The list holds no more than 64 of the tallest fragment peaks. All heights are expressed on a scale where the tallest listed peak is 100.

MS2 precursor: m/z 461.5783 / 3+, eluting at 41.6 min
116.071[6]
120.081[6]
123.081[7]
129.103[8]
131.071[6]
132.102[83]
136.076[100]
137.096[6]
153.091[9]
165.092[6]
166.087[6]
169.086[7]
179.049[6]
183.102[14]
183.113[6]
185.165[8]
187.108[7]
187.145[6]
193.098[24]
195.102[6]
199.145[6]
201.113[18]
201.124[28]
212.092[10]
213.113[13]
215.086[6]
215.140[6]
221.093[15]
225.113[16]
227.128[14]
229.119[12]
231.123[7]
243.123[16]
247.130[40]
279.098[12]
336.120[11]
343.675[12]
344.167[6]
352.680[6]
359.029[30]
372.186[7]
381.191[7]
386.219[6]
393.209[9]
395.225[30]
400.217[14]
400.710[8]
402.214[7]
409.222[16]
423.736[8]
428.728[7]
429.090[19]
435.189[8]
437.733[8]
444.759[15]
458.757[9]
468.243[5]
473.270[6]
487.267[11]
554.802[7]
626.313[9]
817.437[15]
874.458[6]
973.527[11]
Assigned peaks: 132.102 y1 +L, 247.130 y2 +D, 352.680 b6(2+), 817.437 b7 +L, 409.222 b7(2+), 458.757 b8(2+) +V, 973.527 b9 +G, 487.267 b9(2+), 626.313 b11(2+) +YD, 229.119 y2-H2O, 343.675 b6-H2O(2+), 344.167 b6-NH3(2+), 400.217 b7-H2O(2+), 400.710 b7-NH3(2+), 187.145 int(TL-CO), 193.098 int(GY-CO), 215.140 int(TL), 221.093 int(GY), 279.098 int(YD), 336.120 int(GYD), 435.189 int(VGYD), 136.076 imm Y
Likeliest peptide: RKGM[Oxidation]NTLVGYDL
Assignment confidence: 99%
Modifications: oxidation on M4
Elemental formula: C59H99N17O19S
Monoisotopic mass: 1381.7024 Da
Share of listed intensity explained: 51%
Protein's organism: Mus musculus
Neutral mass: 1381.713 Da

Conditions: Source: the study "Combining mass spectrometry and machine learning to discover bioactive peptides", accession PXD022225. The sample analysed here came from Mus musculus. Sample details: material: brain; strain: C57BL/KS; genotype: Lepr db/+; health: lean control; time: age 15 weeks. Enzyme: none (no digestion step). The spectra were recorded with HCD fragmentation.